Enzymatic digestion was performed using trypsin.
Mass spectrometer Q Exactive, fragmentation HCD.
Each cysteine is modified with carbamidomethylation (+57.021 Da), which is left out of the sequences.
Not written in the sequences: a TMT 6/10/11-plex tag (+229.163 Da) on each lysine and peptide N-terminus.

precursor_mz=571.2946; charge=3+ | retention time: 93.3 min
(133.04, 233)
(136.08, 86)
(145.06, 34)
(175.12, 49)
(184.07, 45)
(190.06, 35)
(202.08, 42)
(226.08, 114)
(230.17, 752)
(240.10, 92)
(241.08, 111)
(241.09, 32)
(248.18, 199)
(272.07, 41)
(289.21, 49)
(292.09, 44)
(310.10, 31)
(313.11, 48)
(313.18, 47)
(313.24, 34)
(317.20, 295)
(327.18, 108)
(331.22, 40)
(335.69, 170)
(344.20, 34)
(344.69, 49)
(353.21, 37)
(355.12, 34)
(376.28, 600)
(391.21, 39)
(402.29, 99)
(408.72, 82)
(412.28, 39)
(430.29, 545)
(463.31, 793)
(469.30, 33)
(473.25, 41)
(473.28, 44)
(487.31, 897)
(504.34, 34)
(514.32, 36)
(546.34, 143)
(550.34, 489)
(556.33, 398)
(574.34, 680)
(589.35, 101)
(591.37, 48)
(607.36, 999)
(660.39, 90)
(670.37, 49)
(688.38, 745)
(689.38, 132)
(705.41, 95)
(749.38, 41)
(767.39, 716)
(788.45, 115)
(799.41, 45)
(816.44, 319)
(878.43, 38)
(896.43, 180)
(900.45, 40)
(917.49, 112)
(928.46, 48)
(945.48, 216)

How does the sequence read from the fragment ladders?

The precursor, m/z 571.2946 with charge state 3+, has neutral mass 1710.862 Da.

The y series goes from the C-terminus, and its starting value is water plus a proton (19.018):
y1 376.28: +357.26 = K(+229.16)
y2 463.31: +87.03 = S
y3 550.34: +87.03 = S
y4 607.36: +57.02 = G
y5 767.39: +160.03 = C(+57.02)
y6 896.43: +129.04 = E
How far from the last y ion to MH+? 815.44 = residues not identified by this step

The b series is read from the N-terminus and starts from a proton (1.007):
b1 317.20: +316.19 = S with the terminal +229.16
b2 430.29: +113.09 = L/I
b3 487.31: +57.02 = G
b4 574.34: +87.03 = S
b5 688.38: +114.04 = N
b6 816.44: +128.06 = Q
b7 945.48: +129.04 = E

Calculated mass 1710.861 Da; matched peptide SLGSNQECGSSK. The mass differences alone cannot distinguish L from I.

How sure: 99%
Peak assignments: 376.28: y1 +K | 463.31: y2 +S | 550.34: y3 +S | 607.36: y4 +G | 767.39: y5 +C | 896.43: y6 +E | 317.20: b1 +S | 430.29: b2 +L | 487.31: b3 +G | 574.34: b4 +S | 688.38: b5 +N | 816.44: b6 +Q | 945.48: b7 +E | 589.35: y4-H2O | 749.38: y5-H2O | 878.43: y6-H2O | 412.28: b2-H2O | 469.30: b3-H2O | 556.33: b4-H2O | 670.37: b5-H2O | 799.41: b6-NH3 | 928.46: b7-NH3 | 289.21: a1 | 402.29: a2 | 546.34: a4 | 660.39: a5 | 788.45: a6 | 917.49: a7 | 145.06: GS internal | 184.07: SN-H2O internal | 202.08: SN internal | 133.04: C(cam) immonium | 230.17: cleaved tag